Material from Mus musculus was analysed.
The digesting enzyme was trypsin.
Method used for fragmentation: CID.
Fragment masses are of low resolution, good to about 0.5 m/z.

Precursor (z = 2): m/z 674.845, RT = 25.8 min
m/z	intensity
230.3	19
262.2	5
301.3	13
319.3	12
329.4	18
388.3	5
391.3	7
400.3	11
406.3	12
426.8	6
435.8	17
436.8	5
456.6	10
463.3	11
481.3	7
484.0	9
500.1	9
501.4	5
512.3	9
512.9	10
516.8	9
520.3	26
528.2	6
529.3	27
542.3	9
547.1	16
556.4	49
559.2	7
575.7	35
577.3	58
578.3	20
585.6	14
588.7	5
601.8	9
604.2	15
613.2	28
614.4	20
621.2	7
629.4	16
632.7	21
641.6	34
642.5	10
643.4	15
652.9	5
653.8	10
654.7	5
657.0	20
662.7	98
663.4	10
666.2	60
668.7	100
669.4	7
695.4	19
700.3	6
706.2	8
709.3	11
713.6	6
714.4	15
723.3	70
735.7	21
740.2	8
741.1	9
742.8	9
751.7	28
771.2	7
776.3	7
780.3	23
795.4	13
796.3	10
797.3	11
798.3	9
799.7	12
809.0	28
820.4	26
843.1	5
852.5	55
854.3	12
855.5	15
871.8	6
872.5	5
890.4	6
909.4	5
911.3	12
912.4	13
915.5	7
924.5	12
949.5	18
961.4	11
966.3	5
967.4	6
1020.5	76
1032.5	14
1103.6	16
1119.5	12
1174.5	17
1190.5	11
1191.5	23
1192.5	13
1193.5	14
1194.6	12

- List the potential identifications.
  1. [TMT6plex]-VAENSC[Carbamidomethyl]AAAAR	0.99

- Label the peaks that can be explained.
  230.3 [y(5)^2+] | 301.3 [a(1)] | 329.4 [b(1)] | 388.3 [y(4)] | 400.3 [b(2)] | 501.4 [a(3)] | 529.3 [b(3)] | 643.4 [b(4)] | 666.2 [p-H2O^2+] | 706.2 [y(7)] | 820.4 [y(8)] | 890.4 [b(6)] | 949.5 [y(9)] | 961.4 [b(7)] | 1020.5 [y(10)] | 1032.5 [b(8)] | 1103.6 [b(9)] | 1174.5 [b(10)]

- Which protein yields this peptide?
  Testis-specific Y-encoded-like protein 4 (Tspyl4, Q8VD63), residues 70 to 80.

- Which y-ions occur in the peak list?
  y4, y5, y7, y8, y9 and y10.

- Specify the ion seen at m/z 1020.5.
  m/z 1020.5 is y(10): the last 10 residues (AENSCAAAAR), charge 1+.

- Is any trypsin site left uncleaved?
  Missed sites: 0.